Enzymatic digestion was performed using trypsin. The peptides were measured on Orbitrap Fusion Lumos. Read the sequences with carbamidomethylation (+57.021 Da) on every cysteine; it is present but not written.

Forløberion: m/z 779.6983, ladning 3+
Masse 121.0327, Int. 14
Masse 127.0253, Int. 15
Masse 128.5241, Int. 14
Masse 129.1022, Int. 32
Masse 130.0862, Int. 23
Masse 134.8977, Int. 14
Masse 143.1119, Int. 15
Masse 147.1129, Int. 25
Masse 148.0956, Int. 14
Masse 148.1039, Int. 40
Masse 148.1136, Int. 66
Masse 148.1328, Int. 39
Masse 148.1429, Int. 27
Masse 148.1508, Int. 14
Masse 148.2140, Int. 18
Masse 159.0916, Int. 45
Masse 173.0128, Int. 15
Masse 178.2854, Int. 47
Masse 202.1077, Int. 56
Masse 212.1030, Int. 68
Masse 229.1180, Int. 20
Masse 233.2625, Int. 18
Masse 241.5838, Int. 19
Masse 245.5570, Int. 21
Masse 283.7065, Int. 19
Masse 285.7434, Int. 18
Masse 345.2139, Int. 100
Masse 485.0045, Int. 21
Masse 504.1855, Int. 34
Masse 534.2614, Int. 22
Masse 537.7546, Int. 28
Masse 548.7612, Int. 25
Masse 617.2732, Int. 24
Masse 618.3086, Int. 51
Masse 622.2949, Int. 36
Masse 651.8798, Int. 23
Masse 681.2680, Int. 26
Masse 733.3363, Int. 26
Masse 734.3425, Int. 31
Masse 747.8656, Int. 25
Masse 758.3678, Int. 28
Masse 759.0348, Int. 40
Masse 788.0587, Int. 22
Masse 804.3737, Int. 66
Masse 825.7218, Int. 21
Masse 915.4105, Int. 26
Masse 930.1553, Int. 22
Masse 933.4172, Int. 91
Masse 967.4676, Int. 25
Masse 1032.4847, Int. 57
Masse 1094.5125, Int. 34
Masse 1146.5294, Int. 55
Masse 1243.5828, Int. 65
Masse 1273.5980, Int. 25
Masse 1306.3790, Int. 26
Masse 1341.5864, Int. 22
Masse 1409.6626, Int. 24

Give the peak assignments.
129.1022 = y1-H2O, 130.0862 = y1-NH3, 147.1129 = y1, 159.0916 = immonium W, 212.1030 = internal PN, 229.1180 = y4-NH3++, 345.2139 = y3, 504.1855 = b5-CH4SO, 617.2732 = b6-CH4SO, 618.3086 = y6, 622.2949 = y12++, 681.2680 = b6, 733.3363 = y7, 758.3678 = p-CH4SO+++, 804.3737 = y8, 915.4105 = y9-H2O, 933.4172 = y9, 1032.4847 = y10, 1094.5125 = b9, 1146.5294 = y11, 1243.5828 = y12

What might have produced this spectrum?
(-17.03)-QGM(+15.99)HDLKVWPNVEADGSEPTK
Match probability: 99%
Not ruled out: n/a

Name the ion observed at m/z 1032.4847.
The peak at m/z 1032.4847 comes from y10, that is, the last 10 residues (VEADGSEPTK), charge 1+.